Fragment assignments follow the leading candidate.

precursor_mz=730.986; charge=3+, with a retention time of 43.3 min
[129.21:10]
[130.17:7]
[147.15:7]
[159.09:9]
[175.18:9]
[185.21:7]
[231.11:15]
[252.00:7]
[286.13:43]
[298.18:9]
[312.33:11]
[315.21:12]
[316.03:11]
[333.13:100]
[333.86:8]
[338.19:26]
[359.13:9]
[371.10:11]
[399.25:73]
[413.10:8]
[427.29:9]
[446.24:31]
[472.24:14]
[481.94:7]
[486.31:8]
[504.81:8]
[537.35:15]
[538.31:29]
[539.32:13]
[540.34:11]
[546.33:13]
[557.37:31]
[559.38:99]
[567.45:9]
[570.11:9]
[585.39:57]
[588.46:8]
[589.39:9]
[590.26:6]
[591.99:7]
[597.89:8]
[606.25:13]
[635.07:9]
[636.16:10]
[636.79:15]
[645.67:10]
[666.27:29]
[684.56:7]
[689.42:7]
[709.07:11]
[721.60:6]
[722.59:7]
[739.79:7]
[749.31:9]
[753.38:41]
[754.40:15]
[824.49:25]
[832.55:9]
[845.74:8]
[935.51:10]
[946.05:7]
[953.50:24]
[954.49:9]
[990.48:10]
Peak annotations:
ion	m/z
y1+ +R	175.18
y2+ +Y	338.19
y4+ +AE	538.31
y5+ +Q	666.27
y5++	333.86
y6+ +S	753.38
y7+ +A	824.49
y8+ +E	953.50
b5+	606.25
b9++	504.81
b12++ +TEE	684.56
b9-H2O+	990.48
b10-H2O++	546.33
y4+ M+1	539.32
y6+ M+1	754.40
y8+ M+1	954.49
Interpretation: (carb)-GKTFEDEGTTEEASQAEYR
P(correct): 55%
Competing matches: GK(carb)TFEDEGTTEEASQAEYR, probability 30%
Species: Methylorubrum extorquens
Precursor neutral mass: 2189.936 Da

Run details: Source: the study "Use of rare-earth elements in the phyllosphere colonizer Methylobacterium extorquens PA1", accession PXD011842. Origin (species): Methylorubrum extorquens PA1. Recorded for this sample: strain: PA1; material: bacterial cells. enzyme=trypsin. Acquired on Orbitrap Fusion with HCD. The fragment scans are low resolution (about ±0.5 m/z).